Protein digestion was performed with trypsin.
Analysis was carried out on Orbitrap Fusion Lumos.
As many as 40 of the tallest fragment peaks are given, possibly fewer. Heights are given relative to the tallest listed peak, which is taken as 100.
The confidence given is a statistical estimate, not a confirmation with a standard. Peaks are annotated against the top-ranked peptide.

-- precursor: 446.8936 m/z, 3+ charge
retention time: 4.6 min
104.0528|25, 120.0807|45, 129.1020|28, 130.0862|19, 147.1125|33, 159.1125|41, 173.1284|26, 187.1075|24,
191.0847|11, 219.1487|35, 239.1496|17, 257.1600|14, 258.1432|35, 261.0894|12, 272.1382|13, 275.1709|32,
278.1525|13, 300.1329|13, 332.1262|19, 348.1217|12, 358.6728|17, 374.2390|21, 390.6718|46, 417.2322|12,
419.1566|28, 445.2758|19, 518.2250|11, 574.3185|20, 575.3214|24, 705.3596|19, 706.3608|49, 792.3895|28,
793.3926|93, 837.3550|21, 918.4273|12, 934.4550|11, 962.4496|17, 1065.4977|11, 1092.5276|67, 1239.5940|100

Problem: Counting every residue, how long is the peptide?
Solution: It contains 11 residues.

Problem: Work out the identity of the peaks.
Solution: 147.11 = y1 +K, 278.15 = y2 +M, 837.36 = y7, 1092.53 = y9 +VR, 1239.59 = y10 +F, 129.10 = y1-H2O, 130.09 = y1-NH3, 219.15 = a2, 104.05 = M immonium, 120.08 = F immonium

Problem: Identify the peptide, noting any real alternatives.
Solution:
1. VFVRPTNSC(cam)MK (confidence 90%)
2. VGDGPPQENGIQK (confidence 10%)
Another precursor seems to contribute: VSMEAVQK [z=2] - 187.11 = b2, 275.17 = y2, 374.24 = y3, 445.28 = y4, 518.23 = b5, 574.32 = y5, 705.36 = y6, 792.39 = y7